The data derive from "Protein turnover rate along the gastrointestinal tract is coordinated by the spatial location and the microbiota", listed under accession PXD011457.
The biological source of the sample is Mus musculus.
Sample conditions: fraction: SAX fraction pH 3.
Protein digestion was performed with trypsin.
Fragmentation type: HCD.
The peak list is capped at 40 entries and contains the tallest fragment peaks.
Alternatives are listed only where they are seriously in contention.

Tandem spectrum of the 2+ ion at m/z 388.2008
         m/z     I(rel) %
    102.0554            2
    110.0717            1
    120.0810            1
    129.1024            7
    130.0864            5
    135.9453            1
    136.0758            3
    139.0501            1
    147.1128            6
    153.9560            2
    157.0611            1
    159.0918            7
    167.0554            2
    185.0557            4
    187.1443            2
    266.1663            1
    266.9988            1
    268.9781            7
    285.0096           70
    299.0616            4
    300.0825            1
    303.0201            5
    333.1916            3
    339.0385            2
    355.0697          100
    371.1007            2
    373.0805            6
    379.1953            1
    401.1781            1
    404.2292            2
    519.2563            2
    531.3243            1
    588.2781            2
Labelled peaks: 147.11 -> y1 +K | 129.10 -> y1-H2O | 130.09 -> y1-NH3 | 379.20 -> p-H2O^2+ | 102.06 -> immonium E
Suggested sequence: VSAQNEK
Conf.: low, 60%